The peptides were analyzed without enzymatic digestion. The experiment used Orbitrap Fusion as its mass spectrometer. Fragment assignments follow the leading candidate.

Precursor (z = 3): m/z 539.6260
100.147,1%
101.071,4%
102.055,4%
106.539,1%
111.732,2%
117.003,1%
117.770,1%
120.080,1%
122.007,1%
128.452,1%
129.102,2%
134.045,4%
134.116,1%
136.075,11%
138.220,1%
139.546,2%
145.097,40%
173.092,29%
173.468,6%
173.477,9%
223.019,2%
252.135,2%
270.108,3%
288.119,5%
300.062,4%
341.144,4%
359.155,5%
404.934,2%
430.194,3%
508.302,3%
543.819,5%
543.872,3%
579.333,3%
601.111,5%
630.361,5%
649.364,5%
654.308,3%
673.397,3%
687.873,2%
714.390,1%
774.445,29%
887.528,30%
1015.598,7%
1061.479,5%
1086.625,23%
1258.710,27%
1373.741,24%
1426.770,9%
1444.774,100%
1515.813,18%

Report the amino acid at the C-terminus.
That is glutamate (E).

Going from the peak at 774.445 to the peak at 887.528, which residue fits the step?
For a gap of 113.083, the match is leucine or isoleucine (L/I), with residue mass 113.084.

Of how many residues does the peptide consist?
15 residues.

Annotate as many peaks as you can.
1444.77 is y13, 145.10 is a2, 887.53 is y7, 173.09 is b2, 774.45 is y6, 1258.71 is y11, 1373.74 is y12, 1086.63 is y9, 1515.81 is y14, 1426.77 is y13-H2O, 1015.60 is y8, 543.82 is y9²⁺, 288.12 is int(ADT), 359.16 is b4, 341.14 is b4-H2O, 102.06 is imm. E, 101.07 is imm. Q, 579.33 is y10²⁺, 673.40 is y5, 270.11 is int(ADT-H2O), 508.30 is y8²⁺

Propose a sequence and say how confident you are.
TAADTAAQITQRKLE
Match confidence: secure, 99%

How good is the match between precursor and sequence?
Computed m/z 539.6249, giving +2.0 ppm error.

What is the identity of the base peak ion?
m/z 1444.774 is identified as y13, representing the last 13 residues (ADTAAQITQRKLE), charge 1+.

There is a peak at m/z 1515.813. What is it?
The peak at m/z 1515.813 is the ion y14, which here means the last 14 residues (AADTAAQITQRKLE), charge 1+.

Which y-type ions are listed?
y5, y6, y7, y8, y9, y10, y11, y12, y13 and y14.